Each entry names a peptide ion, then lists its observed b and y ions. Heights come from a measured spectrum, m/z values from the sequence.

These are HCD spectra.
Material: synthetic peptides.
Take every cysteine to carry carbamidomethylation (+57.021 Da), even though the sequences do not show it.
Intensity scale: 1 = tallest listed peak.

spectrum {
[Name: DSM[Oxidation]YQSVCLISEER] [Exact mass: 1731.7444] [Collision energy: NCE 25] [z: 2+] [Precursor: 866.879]
x 175.119 | y 0.09 | ann y1
x 203.066 | y 0.01 | ann b2
x 304.162 | y 0.16 | ann y2
x 350.102 | y 0.60 | ann b3
x 433.204 | y 0.12 | ann y3
x 513.165 | y 0.20 | ann b4
x 520.236 | y 0.94 | ann y4
x 633.320 | y 0.28 | ann y5
x 641.224 | y 0.16 | ann b5
x 692.332 | y 0.02 | ann y11++
x 728.256 | y 0.09 | ann b6
x 746.404 | y 0.19 | ann y6
x 765.850 | y 0.04 | ann y12++
x 827.324 | y 0.07 | ann b7
x 906.435 | y 0.83 | ann y7
x 987.355 | y 0.03 | ann b8
x 1005.503 | y 0.32 | ann y8
x 1092.535 | y 1.00 | ann y9
x 1100.439 | y 0.06 | ann b9
x 1213.523 | y 0.06 | ann b10
x 1220.594 | y 0.44 | ann y10
x 1300.555 | y 0.01 | ann b11
x 1383.657 | y 0.33 | ann y11
}

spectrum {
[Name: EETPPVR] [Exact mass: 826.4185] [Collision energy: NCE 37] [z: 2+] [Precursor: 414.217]
x 175.119 | y 0.41 | ann y1
x 234.650 | y 0.32 | ann y4++
x 259.092 | y 0.09 | ann b2
x 274.187 | y 0.07 | ann y2
x 371.240 | y 1.00 | ann y3
x 468.293 | y 0.86 | ann y4
x 569.341 | y 0.24 | ann y5
x 698.383 | y 0.02 | ann y6
}

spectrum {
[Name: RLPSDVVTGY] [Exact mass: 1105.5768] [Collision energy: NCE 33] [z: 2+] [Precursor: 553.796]
x 182.081 | y 0.96 | ann y1
x 239.103 | y 0.60 | ann y2
x 270.192 | y 0.07 | ann b2
x 285.156 | y 0.02 | ann b5++
x 334.690 | y 0.05 | ann b6++
x 340.150 | y 0.28 | ann y3
x 384.224 | y 0.03 | ann b7++
x 434.748 | y 0.08 | ann b8++
x 439.219 | y 0.02 | ann y4
x 569.304 | y 0.74 | ann b5
x 668.373 | y 1.00 | ann b6
x 767.441 | y 0.89 | ann b7
x 868.489 | y 0.39 | ann b8
x 925.510 | y 0.31 | ann b9
}

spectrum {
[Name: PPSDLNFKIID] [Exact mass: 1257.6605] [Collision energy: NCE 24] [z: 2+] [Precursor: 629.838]
x 247.129 | y 0.24 | ann y2
x 450.235 | y 0.12 | ann b8++
x 506.777 | y 1.00 | ann b9++
x 563.319 | y 0.88 | ann b10++
x 581.311 | y 0.18 | ann y10++
x 771.367 | y 0.18 | ann b7
x 899.462 | y 0.29 | ann b8
x 1012.546 | y 0.12 | ann b9
}

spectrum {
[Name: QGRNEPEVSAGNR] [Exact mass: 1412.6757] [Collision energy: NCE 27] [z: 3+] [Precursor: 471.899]
x 175.119 | y 0.02 | ann y1
x 252.630 | y 0.06 | ann y5++
x 293.141 | y 0.03 | ann b5++
x 302.164 | y 0.05 | ann y6++
x 341.667 | y 0.06 | ann b6++
x 346.183 | y 0.22 | ann y3
x 406.188 | y 0.25 | ann b7++
x 415.212 | y 0.09 | ann y8++
x 417.220 | y 0.27 | ann y4
x 455.723 | y 0.10 | ann b8++
x 456.231 | y 0.05 | ann b4
x 499.239 | y 0.05 | ann b9++
x 504.252 | y 1.00 | ann y5
x 585.274 | y 0.18 | ann b5
x 603.321 | y 0.33 | ann y6
x 643.316 | y 0.07 | ann y12++
x 732.363 | y 0.09 | ann y7
x 811.369 | y 0.35 | ann b7
x 829.416 | y 0.05 | ann y8
x 910.438 | y 0.06 | ann b8
}

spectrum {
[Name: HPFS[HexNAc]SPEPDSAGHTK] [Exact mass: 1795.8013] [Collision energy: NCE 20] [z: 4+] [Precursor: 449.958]
x 235.119 | y 0.08 | ann b2
x 300.659 | y 0.02 | ann y6++
x 406.698 | y 1.00 | ann y8++
x 513.278 | y 0.07 | ann y5
x 519.746 | y 0.08 | ann y10++
x 600.310 | y 0.09 | ann y6
x 715.337 | y 0.07 | ann y7
x 812.390 | y 0.47 | ann y8
x 941.432 | y 0.01 | ann y9
}

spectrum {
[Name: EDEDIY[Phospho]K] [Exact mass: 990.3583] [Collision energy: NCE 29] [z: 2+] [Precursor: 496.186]
x 147.113 | y 0.10 | ann y1
x 245.077 | y 0.18 | ann b2
x 390.142 | y 1.00 | ann y2
x 503.227 | y 0.42 | ann y3
x 618.253 | y 0.55 | ann y4
x 747.296 | y 0.21 | ann y5
x 862.323 | y 0.10 | ann y6
}

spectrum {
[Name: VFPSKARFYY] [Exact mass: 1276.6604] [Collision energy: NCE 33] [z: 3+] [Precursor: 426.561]
x 182.081 | y 0.23 | ann y1
x 247.144 | y 0.10 | ann b2
x 344.197 | y 0.03 | ann b3
x 345.145 | y 0.05 | ann y2
x 424.227 | y 0.07 | ann y6++
x 467.743 | y 0.13 | ann y7++
x 516.269 | y 0.65 | ann y8++
x 589.803 | y 0.09 | ann y9++
x 648.314 | y 0.08 | ann y4
x 719.351 | y 0.43 | ann y5
x 847.446 | y 0.41 | ann y6
x 934.478 | y 1.00 | ann y7
x 1031.531 | y 0.05 | ann y8
}

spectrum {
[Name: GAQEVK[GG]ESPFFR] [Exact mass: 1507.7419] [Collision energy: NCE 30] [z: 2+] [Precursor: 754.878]
x 129.066 | y 0.10 | ann b2
x 175.119 | y 0.13 | ann y1
x 257.124 | y 0.21 | ann b3
x 322.187 | y 0.06 | ann y2
x 386.167 | y 0.35 | ann b4
x 469.256 | y 0.05 | ann y3
x 485.235 | y 0.15 | ann b5
x 512.764 | y 0.08 | ann y7++
x 562.298 | y 0.12 | ann y8++
x 566.309 | y 0.43 | ann y4
x 653.341 | y 0.54 | ann y5
x 690.849 | y 0.07 | ann y10++
x 726.367 | y 0.07 | ann y11++
x 727.373 | y 0.09 | ann b6
x 782.383 | y 0.70 | ann y6
x 856.416 | y 0.04 | ann b7
x 943.448 | y 0.04 | ann b8
x 1024.521 | y 1.00 | ann y7
x 1123.589 | y 0.41 | ann y8
x 1252.632 | y 0.30 | ann y9
x 1334.638 | y 0.03 | ann b11
x 1380.691 | y 0.03 | ann y10
}

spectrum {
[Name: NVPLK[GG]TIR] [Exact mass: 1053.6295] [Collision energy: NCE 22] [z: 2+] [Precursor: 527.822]
x 214.119 | y 0.18 | ann b2
x 389.251 | y 0.01 | ann y3
x 421.266 | y 1.00 | ann y6++
x 470.801 | y 0.02 | ann y7++
x 841.525 | y 0.50 | ann y6
}

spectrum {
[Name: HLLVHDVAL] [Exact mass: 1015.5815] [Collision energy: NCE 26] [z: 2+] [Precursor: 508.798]
x 132.102 | y 0.05 | ann y1
x 203.139 | y 0.09 | ann y2
x 251.150 | y 0.13 | ann b2
x 300.684 | y 0.07 | ann b5++
x 358.198 | y 1.00 | ann b6++
x 364.234 | y 0.03 | ann b3
x 407.732 | y 0.78 | ann b7++
x 443.251 | y 0.78 | ann b8++
x 463.303 | y 0.04 | ann b4
x 554.293 | y 0.03 | ann y5
x 600.362 | y 0.04 | ann b5
x 653.362 | y 0.03 | ann y6
x 715.389 | y 0.09 | ann b6
x 766.446 | y 0.09 | ann y7
x 814.457 | y 0.07 | ann b7
x 879.530 | y 0.04 | ann y8
x 885.494 | y 0.04 | ann b8
}

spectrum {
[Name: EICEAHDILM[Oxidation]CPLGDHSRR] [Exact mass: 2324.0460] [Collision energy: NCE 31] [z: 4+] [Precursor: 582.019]
x 175.119 | y 0.20 | ann y1
x 243.134 | y 0.13 | ann b2
x 278.159 | y 0.45 | ann y4++
x 313.170 | y 0.10 | ann y8+++
x 364.183 | y 0.08 | ann y6++
x 366.514 | y 0.02 | ann y9+++
x 415.526 | y 0.03 | ann y10+++
x 418.252 | y 0.02 | ann y3
x 420.725 | y 0.07 | ann y7++
x 453.220 | y 0.02 | ann y11+++
x 469.252 | y 1.00 | ann y8++
x 541.253 | y 0.07 | ann b9++
x 549.267 | y 0.66 | ann y9++
x 555.311 | y 0.18 | ann y4
x 574.944 | y 0.14 | ann y14+++
x 598.623 | y 0.15 | ann y15+++
x 622.785 | y 0.63 | ann y10++
x 641.637 | y 0.16 | ann y16+++
x 670.338 | y 0.04 | ann y5
x 679.327 | y 0.24 | ann y11++
x 694.980 | y 0.54 | ann y17+++
x 735.869 | y 0.12 | ann y12++
x 793.382 | y 0.24 | ann y13++
x 861.912 | y 0.10 | ann y14++
x 897.430 | y 0.08 | ann y15++
x 968.414 | y 0.03 | ann b8
}